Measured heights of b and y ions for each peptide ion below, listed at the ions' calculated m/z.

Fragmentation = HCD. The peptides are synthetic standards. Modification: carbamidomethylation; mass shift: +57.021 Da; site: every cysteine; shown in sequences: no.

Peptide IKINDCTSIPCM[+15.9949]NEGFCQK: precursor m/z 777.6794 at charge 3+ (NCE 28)
147.113 30 y1
242.186 10 b2
275.171 20 y2
435.202 60 y3
466.729 10 b8(2+)
582.270 30 y4
584.340 30 b5
595.225 60 y9(2+)
639.292 120 y5
643.752 999 y10(2+)
700.294 20 y11(2+)
744.371 20 b6
768.334 50 y6
845.419 30 b7
882.377 80 y7
932.451 180 b8
1029.413 60 y8
1045.535 300 b9
1189.443 40 y9
1286.496 230 y10

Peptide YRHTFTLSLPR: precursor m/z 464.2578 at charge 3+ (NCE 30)
175.119 60 y1
229.119 50 b3(2+)
272.172 190 y2
279.643 160 b4(2+)
293.190 20 y5(2+)
320.172 70 b2
353.177 120 b5(2+)
385.256 160 y3
403.701 160 b6(2+)
457.231 160 b3
460.243 40 b7(2+)
472.288 999 y4
503.759 30 b8(2+)
558.278 170 b4
585.372 480 y5
686.420 480 y6
705.347 110 b5
806.394 120 b6
833.488 60 y7
919.478 20 b7

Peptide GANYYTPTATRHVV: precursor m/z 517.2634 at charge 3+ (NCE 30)
118.086 30 y1
129.066 180 b2
217.155 50 y2
243.109 170 b3
354.214 20 y3
392.227 30 y7(2+)
406.172 40 b4
440.754 999 y8(2+)
491.277 519 y9(2+)
572.809 280 y10(2+)
611.362 60 y5
654.341 120 y11(2+)
682.399 110 y6
711.362 80 y12(2+)
783.447 80 y7
880.500 500 y8
981.548 120 y9
1144.611 50 y10

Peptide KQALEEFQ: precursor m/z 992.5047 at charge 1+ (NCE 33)
147.076 539 y1
257.161 529 b2
294.145 949 y2
328.198 629 b3
423.187 140 y3
441.282 809 b4
552.230 90 y4
570.325 869 b5
665.314 110 y5
699.367 979 b6
736.351 100 y6
846.436 999 b7

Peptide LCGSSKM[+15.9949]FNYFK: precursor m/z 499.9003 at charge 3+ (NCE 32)
147.113 953 y1
274.122 402 b2
294.181 620 y2
331.143 23 b3
433.199 23 y6(2+)
457.245 218 y3
497.247 115 y7(2+)
540.763 172 y8(2+)
571.287 218 y4
584.279 138 y9(2+)
612.790 896 y10(2+)
633.302 23 b6
692.805 999 y11(2+)
718.356 299 y5
865.391 299 y6
993.486 69 y7
1080.518 46 y8
1167.550 23 y9

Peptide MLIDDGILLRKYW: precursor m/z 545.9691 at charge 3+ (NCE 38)
205.097 390 y1
245.132 450 b2
358.216 30 b3
368.160 190 y2
439.766 130 y6(2+)
524.819 310 y8(2+)
582.332 240 y9(2+)
639.846 350 y10(2+)
652.357 270 y4
696.388 230 y11(2+)
752.930 20 y12(2+)
765.441 500 y5
878.525 999 y6
991.609 130 y7
1048.630 410 y8
1163.657 260 y9
1278.684 400 y10

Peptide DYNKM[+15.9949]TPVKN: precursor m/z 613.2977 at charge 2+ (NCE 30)
133.061 170 y1
261.156 999 y2
279.098 330 b2
393.140 90 b3
457.277 500 y4
474.253 310 y8(2+)
547.271 170 b9(2+)
555.784 430 y9(2+)
558.325 160 y5
668.271 100 b5
705.360 210 y6
769.319 430 b6
833.455 270 y7
965.440 679 b8